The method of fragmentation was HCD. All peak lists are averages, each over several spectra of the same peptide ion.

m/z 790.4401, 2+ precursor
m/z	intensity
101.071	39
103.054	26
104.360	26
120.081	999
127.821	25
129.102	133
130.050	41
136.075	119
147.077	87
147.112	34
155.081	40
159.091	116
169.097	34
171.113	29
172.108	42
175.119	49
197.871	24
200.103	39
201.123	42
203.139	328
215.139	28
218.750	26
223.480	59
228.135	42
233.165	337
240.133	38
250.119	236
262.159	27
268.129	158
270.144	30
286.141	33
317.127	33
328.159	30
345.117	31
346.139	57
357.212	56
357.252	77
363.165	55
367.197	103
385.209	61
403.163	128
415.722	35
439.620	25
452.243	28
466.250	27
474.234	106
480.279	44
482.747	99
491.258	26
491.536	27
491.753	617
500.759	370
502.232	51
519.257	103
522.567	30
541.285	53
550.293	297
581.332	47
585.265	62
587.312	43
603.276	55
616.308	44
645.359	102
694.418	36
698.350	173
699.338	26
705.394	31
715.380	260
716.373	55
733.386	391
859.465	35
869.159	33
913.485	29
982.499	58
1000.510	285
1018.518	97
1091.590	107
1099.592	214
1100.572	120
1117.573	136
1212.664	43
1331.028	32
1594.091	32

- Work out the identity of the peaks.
  203.139 y2 +IA | 200.103 b2 +QA | 363.165 b3 +Y | 519.257 b5 +GV | 733.386 b7 +TL | 1018.518 b10 +PTS | 346.139 b3-17 | 403.163 b4-17 | 502.232 b5-17 | 603.276 b6-17 | 715.380 b7-18 | 913.485 b9-18 | 1000.510 b10-18 | 1212.664 b12-18 | 101.071 a1 | 172.108 a2 | 491.258 a5 | 705.394 a7 | 201.123 internal-VT | 215.139 internal-TL | 268.129 internal-PTS-18 | 286.141 internal-PTS | 385.209 internal-PTSV | 645.359 internal-PTSVLF | 120.081 imm F | 136.075 imm Y | 716.373 b7-18 iso1

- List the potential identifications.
  QAYGVTLPTSVLFIA
Posterior probability: 0.99
Not ruled out: none

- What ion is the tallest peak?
  m/z 120.081 corresponds to imm F, i.e. the immonium ion of phenylalanine.

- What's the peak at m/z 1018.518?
  The peak at m/z 1018.518 comes from b10, that is, the first 10 residues (QAYGVTLPTS), charge 1+.